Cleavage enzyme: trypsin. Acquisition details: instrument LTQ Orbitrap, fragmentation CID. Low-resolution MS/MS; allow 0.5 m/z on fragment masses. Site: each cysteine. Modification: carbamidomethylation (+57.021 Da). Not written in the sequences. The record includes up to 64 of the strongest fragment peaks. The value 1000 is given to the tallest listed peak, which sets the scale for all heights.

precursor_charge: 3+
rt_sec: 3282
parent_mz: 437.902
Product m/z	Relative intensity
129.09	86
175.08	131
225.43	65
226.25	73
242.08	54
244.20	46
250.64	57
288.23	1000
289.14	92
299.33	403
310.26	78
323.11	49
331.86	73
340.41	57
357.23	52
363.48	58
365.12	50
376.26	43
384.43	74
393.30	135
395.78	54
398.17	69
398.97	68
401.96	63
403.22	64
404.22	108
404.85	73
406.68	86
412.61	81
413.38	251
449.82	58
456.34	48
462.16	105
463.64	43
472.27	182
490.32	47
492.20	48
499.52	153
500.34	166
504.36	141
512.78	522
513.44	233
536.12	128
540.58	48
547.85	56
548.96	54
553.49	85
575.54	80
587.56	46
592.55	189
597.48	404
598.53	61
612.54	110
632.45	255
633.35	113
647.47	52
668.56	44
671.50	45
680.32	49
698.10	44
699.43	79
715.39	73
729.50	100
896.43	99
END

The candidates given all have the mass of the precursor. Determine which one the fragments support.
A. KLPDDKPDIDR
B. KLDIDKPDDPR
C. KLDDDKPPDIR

Final answer: C, KLDDDKPPDIR. Count of matched b and y ions: 6 for A, 6 for B and 17 for C.

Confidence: 0.99
Assignments: y1 +R at 175.08; y2 +I at 288.23; y3 +D at 403.22; y4 +P at 500.34; y4^2 at 250.64; y5 +P at 597.48; y5^2 at 299.33; y6^2 +K at 363.48; y9^2 +DDD at 536.12; y10^2 +L at 592.55; b3 +KLD at 357.23; b4 +D at 472.27; b6 +DK at 715.39; b7^2 +P at 406.68; b9^2 +PD at 512.78; y5 isotope at 598.53